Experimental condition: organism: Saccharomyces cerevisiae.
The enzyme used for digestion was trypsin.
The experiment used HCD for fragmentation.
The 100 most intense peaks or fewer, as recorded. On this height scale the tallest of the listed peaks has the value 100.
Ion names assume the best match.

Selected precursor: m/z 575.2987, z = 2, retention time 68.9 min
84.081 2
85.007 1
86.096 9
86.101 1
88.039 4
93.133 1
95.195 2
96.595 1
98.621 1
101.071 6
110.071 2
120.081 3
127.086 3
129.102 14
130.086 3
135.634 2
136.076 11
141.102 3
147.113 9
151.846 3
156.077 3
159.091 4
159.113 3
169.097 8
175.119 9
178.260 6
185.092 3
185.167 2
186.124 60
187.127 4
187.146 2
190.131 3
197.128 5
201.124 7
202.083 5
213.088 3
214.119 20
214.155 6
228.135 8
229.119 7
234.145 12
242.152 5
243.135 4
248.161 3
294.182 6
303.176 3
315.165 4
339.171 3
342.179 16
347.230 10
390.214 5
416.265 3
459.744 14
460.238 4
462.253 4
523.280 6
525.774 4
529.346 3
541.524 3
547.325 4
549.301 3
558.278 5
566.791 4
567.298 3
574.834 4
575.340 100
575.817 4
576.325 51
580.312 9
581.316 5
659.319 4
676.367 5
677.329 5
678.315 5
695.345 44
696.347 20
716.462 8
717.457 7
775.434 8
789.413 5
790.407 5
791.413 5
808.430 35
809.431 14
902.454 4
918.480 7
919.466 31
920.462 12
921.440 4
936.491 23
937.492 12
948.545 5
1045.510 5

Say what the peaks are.
147.11: y1
294.18: y2
523.28: y4
580.31: y5
695.35: y6
808.43: y7
936.49: y8
214.12: b2
342.18: b3
129.10: y1-H2O
130.09: y1-NH3
677.33: y6-H2O
678.32: y6-NH3
339.17: y6-H2O++
790.41: y7-H2O
791.41: y7-NH3
918.48: y8-H2O
919.47: y8-NH3
459.74: y8-H2O++
460.24: y8-NH3++
186.12: a2
566.79: p-NH3++
201.12: internal IN[+0.9840]-CO
214.16: internal QI-CO
228.14: internal VQ
229.12: internal IN[+0.9840]
242.15: internal QI
84.08: Imm-K-NH3
86.10: Imm-L/I
101.07: Imm-Q
120.08: Imm-F
187.13: a2 isotope
567.30: p-NH3++ isotope
581.32: y5 isotope
696.35: y6 isotope
809.43: y7 isotope
920.46: y8-NH3 isotope
937.49: y8 isotope

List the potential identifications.
NVQIN[+0.9840]GTQFK
Est. probability: 99%
Also possible: none

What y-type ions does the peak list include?
y1, y2, y4, y5, y6, y7 and y8.

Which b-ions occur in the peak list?
b2 and b3.

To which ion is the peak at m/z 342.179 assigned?
Peak m/z 342.179 -> b3: the first 3 residues (NVQ), charge 1+.

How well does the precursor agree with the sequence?
Since the calculated m/z is 575.2986, the error works out to +0.2 ppm.